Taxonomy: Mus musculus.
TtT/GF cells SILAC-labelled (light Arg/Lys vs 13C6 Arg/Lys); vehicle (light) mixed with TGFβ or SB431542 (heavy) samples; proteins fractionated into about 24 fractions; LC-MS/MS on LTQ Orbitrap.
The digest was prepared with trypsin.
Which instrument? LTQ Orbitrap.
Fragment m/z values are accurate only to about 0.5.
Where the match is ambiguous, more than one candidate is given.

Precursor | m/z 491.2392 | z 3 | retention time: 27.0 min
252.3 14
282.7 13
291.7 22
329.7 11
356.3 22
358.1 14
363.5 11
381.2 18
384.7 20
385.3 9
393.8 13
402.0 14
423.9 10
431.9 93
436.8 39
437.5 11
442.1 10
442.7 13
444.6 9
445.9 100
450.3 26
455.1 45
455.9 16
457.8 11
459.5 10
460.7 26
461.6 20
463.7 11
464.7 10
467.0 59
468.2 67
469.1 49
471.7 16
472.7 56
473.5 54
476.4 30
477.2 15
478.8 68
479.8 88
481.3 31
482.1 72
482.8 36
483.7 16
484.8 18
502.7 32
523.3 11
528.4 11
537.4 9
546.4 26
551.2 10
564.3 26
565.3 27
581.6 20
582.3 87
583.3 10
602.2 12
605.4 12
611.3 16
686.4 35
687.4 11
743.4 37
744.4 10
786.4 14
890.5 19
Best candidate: YSHGAGLGFNSEAR(+6.02), 99%
Modifications: a heavy SILAC label on R14
Elemental formula: C57[13C]6H92N20O21
Precursor mass error: +0.7 ppm
Matched intensity: 37%
Protein: Lysine-rich nucleolar protein 1 (Knop1, Q9Z2Q2)
Protein's organism: Mus musculus
Observed mass: 1470.696 Da
Residues the ladder does not order: Y1-A5, G6-L7, A13-R14
Matched peaks:
* 252.3 = y2
* 381.2 = y3
* 468.2 = y4
* 582.3 = y5
* 786.4 = y7
* 393.8 = y7++
* 478.8 = y9++
* 686.4 = b7
* 743.4 = b8
* 890.5 = b9
* 445.9 = b9++
* 502.7 = b10++
* 546.4 = b11++
* 564.3 = y5-H2O
* 565.3 = y5-NH3
* 450.3 = y8++ or y4-H2O
* 583.3 = y5 M+1
* 687.4 = b7 M+1
* 744.4 = b8 M+1